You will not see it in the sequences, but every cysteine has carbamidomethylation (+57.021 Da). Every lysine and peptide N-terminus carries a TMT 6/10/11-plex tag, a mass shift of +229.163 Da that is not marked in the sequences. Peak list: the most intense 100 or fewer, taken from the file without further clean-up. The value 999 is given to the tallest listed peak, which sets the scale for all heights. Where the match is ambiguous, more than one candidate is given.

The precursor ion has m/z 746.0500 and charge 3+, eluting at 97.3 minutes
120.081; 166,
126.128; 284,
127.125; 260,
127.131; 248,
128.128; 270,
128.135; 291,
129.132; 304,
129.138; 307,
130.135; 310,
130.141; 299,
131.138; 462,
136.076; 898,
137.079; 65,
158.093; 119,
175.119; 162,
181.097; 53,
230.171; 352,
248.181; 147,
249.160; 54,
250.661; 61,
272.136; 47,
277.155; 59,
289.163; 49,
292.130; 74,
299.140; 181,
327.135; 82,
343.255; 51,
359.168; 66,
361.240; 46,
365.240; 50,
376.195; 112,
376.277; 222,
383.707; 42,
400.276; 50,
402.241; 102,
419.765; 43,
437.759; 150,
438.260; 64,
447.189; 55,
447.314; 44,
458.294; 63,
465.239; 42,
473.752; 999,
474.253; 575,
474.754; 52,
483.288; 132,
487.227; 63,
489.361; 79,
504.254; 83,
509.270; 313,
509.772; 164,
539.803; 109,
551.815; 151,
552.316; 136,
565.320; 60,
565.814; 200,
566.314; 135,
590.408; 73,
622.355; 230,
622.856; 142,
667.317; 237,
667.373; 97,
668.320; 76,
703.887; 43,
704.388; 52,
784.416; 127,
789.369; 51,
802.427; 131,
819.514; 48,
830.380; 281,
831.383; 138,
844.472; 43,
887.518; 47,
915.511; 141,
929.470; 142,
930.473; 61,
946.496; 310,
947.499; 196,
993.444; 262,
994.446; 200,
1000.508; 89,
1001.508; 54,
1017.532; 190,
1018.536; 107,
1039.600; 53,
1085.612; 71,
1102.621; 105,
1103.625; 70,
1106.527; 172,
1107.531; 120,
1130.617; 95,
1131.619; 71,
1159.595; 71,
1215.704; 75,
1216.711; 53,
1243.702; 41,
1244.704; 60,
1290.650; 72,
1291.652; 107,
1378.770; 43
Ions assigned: 175.119 -> y1 +R, 289.163 -> y3 +GG, 376.195 -> y4 +S, 504.254 -> y5 +Q, 667.317 -> y6 +Y, 830.380 -> y7 +Y, 993.444 -> y8 +Y, 1106.527 -> y9 +L, 1290.650 -> y11 +AI, 250.661 -> b2++ +NR, 946.496 -> b6, 473.752 -> b6++, 1017.532 -> b7 +A, 509.270 -> b7++, 1130.617 -> b8 +I, 565.814 -> b8++, 1243.702 -> b9 +L, 622.355 -> b9++, 703.887 -> b10++ +Y, 158.093 -> y1-NH3, 272.136 -> y3-NH3, 359.168 -> y4-NH3, 487.227 -> y5-NH3, 483.288 -> b2-NH3, 667.373 -> b4-NH3, 929.470 -> b6-NH3, 465.239 -> b6-NH3++, 1000.508 -> b7-NH3, 1102.621 -> a8, 1215.704 -> a9, 249.160 -> int. LY-CO, 277.155 -> int. LY, 292.130 -> int. YQ, 299.140 -> int. YY-CO, 327.135 -> int. YY, 447.189 -> int. PSFD, 120.081 -> Imm-F, 136.076 -> Imm-Y, 230.171 -> whole tag, 126.128 -> reporter, 127.125 -> reporter, 127.131 -> reporter, 128.128 -> reporter, 128.135 -> reporter, 129.132 -> reporter, 129.138 -> reporter, 130.135 -> reporter, 130.141 -> reporter, 131.138 -> reporter, 137.079 -> Imm-Y 13C, 474.253 -> b6++ 13C, 474.754 -> b6++ 13C2, 509.772 -> b7++ 13C, 566.314 -> b8++ 13C, 622.856 -> b9++ 13C, 668.320 -> y6 13C, 704.388 -> b10++ 13C, 831.383 -> y7 13C, 930.473 -> b6-NH3 13C, 947.499 -> b6 13C, 994.446 -> y8 13C, 1001.508 -> b7-NH3 13C, 1018.536 -> b7 13C, 1103.625 -> a8 13C, 1107.531 -> y9 13C, 1131.619 -> b8 13C, 1216.711 -> a9 13C, 1244.704 -> b9 13C, 1291.652 -> y11 13C
Best match: NRPSFDAILYYYQSGGR
Confidence: 99%
Alternative assignments: none close
Bonds covered: 11 of 16 | Order taken from the database: N1-R2, P3-D6

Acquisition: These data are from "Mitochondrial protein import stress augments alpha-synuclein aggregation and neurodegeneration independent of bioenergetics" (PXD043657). Organism(s): Mus musculus. Experimental condition: material: spinal cord, Triton X-100 insoluble fraction; extract: 0.5% Triton X-100 insoluble fraction. Cleaved with trypsin. Acquired on Orbitrap Fusion Lumos.